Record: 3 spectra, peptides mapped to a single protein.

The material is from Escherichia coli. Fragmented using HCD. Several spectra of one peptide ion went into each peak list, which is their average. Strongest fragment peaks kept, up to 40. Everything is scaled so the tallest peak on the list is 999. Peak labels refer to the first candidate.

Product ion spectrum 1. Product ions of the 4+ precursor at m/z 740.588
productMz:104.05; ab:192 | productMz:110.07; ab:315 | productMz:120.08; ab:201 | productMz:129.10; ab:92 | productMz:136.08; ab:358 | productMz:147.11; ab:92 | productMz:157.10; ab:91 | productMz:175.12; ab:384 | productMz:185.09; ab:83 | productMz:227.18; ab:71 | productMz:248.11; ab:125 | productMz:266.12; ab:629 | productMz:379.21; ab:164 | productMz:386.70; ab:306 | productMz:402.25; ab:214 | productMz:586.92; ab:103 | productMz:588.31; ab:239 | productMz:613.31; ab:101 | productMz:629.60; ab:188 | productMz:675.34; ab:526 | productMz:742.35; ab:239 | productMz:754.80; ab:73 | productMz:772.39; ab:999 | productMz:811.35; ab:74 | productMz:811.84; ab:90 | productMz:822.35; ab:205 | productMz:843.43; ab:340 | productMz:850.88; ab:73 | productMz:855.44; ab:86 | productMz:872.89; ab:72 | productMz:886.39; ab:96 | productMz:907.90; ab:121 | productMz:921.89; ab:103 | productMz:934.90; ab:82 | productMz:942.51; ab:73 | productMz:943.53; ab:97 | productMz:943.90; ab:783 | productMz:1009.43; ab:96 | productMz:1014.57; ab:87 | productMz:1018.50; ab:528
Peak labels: 175.12 y1 +R; 402.25 y4 +GAV; 588.31 y6 +GE; 675.34 y7 +S; 772.39 y8 +P; 386.70 y8^2; 843.43 y9 +A; 942.51 y10 +V; 266.12 b3 +GAH; 379.21 b4 +I; 613.31 b6 +YA; 742.35 b7 +E; 855.44 b8 +I; 822.35 b16^2; 850.88 b17^2 +G; 886.39 b18^2 +A; 943.90 b19^2 +D; 1009.43 b20^2 +M; 248.11 b3-H2O; 934.90 b19-H2O^2; 129.10 int VG-CO; 157.10 int VG; 185.09 int PS; 104.05 immonium M; 110.07 immonium H; 136.08 immonium Y
Top hit: GAHIYAEIVGYGATSDGADMVAPSGEGAVR with a potassium ion in place of a proton (+37.956 Da); the site is not settled
Certainty: 0.99
Close rivals: none close

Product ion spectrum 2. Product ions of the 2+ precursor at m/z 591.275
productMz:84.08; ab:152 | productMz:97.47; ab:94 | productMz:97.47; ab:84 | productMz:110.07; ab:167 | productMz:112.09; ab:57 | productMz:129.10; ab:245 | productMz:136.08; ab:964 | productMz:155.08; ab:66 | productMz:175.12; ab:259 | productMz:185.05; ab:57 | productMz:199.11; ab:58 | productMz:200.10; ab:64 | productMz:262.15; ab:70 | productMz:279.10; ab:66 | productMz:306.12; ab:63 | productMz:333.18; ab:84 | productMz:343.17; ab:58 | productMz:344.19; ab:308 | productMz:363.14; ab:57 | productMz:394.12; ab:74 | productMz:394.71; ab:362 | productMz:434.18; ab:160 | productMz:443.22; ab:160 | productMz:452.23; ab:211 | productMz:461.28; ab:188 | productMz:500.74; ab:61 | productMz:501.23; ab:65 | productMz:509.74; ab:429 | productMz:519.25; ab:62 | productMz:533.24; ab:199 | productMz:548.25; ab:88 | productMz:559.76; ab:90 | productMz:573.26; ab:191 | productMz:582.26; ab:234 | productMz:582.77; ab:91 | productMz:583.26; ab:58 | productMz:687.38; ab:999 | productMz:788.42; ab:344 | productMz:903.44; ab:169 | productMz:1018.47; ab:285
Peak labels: 175.12 y1 +R; 262.15 y2 +S; 333.18 y3 +A; 461.28 y4 +K; 687.38 y6 +PE; 344.19 y6^2; 788.42 y7 +T; 394.71 y7^2; 903.44 y8 +D; 452.23 y8^2; 1018.47 y9 +N(deam); 509.74 y9^2; 279.10 b2 +YN(deam); 394.12 b3 +D; 443.22 y8-H2O^2; 500.74 y9-H2O^2; 501.23 y9-NH3^2; 582.26 prec-H2O^2; 199.11 int TP; 84.08 immonium K-NH3; 112.09 immonium R-NH3; 136.08 immonium Y; 582.77 prec-H2O^2 isotope
Top hit: YN(deam)DTPEKASR
Certainty: 0.99
Close rivals: none close

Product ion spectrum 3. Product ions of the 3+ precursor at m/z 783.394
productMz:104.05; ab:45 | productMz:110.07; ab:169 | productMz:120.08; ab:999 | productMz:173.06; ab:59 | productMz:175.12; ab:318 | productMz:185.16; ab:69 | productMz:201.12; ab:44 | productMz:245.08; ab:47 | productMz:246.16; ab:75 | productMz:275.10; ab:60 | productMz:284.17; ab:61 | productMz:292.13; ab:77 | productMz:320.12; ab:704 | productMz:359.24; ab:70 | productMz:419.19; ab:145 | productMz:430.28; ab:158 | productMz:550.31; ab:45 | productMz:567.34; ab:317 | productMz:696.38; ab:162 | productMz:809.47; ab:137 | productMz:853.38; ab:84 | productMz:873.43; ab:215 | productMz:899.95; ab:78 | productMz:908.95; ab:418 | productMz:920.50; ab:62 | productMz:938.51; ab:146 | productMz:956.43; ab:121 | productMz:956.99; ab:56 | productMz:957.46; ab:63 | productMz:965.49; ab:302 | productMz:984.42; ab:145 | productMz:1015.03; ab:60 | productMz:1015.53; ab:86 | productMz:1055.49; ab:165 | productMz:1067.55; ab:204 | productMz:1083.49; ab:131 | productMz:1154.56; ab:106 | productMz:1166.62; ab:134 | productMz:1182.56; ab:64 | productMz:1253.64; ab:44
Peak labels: 175.12 y1 +R; 246.16 y2 +A; 359.24 y3 +L; 430.28 y4 +A; 567.34 y5 +H; 284.17 y5^2; 696.38 y6 +E; 809.47 y7 +L; 938.51 y8 +E; 1067.55 y9 +E; 1166.62 y10 +V; 853.38 b10; 984.42 b11 +M; 1083.49 b12 +V; 1182.56 b13 +V; 550.31 y5-NH3; 920.50 y8-H2O; 956.43 a11; 1055.49 a12; 1154.56 a13; 104.05 immonium M; 110.07 immonium H; 120.08 immonium F
Top hit: DGFVIAGGGGMVVVEELEHALAR and a sodium ion in place of a proton (+21.982 Da), position not fixed by the fragments
Certainty: 0.99
Close rivals: none close

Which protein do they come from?
3-oxoacyl-[acyl-carrier-protein] synthase 1 (fabB, P0A953).

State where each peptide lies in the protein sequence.
YNDTPEKASR (211-220), DGFVIAGGGGMVVVEELEHALAR (227-249), GAHIYAEIVGYGATSDGADMVAPSGEGAVR (250-279).

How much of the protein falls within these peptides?
Coverage by residue: 63 of 406 (16%).